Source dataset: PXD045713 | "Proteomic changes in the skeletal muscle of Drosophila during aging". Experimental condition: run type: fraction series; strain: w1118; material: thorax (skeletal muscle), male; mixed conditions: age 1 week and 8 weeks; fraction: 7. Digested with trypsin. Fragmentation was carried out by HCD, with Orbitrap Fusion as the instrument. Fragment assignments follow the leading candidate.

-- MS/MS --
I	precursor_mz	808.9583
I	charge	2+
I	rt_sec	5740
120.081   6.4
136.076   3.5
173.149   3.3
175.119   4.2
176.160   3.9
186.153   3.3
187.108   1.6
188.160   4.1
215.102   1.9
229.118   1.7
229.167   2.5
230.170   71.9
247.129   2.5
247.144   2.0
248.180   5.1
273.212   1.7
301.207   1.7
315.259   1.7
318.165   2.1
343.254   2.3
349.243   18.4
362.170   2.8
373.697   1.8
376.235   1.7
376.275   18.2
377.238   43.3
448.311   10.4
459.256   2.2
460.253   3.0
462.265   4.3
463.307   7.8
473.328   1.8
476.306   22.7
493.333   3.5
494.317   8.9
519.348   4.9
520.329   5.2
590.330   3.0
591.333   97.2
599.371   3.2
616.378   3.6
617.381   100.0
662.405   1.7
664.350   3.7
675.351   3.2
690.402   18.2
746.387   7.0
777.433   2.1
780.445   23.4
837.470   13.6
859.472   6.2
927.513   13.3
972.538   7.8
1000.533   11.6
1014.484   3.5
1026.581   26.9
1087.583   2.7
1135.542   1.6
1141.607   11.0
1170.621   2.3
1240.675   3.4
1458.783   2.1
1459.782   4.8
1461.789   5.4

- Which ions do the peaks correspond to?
  376.275: y1+, 463.307: y2+, 520.329: y3+, 617.381: y4+, 780.445: y5+, 927.513: y6+, 1026.581: y7+, 1141.607: y8+, 1240.675: y9+, 377.238: b1+, 476.306: b2+, 591.333: b3+, 690.402: b4+, 837.470: b5+, 1000.533: b6+, 599.371: y4-H2O+, 349.243: a1+, 448.311: a2+, 662.405: a4+, 972.538: a6+, 187.108: int VD-CO, 215.102: int VD, 247.144: int VF, 362.170: int DVF, 120.081: imm F, 136.076: imm Y, 230.170: cleaved tag

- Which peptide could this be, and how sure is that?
  * (tmt)-FVDVFYPGSK(tmt) (prob. 0.99)

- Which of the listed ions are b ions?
  b1, b2, b3, b4, b5 and b6.

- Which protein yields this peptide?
  Glycerol-3-phosphate dehydrogenase [NAD(+)], cytoplasmic (Gpdh1, P13706), residues 240 to 249 (shared; other genes: 1).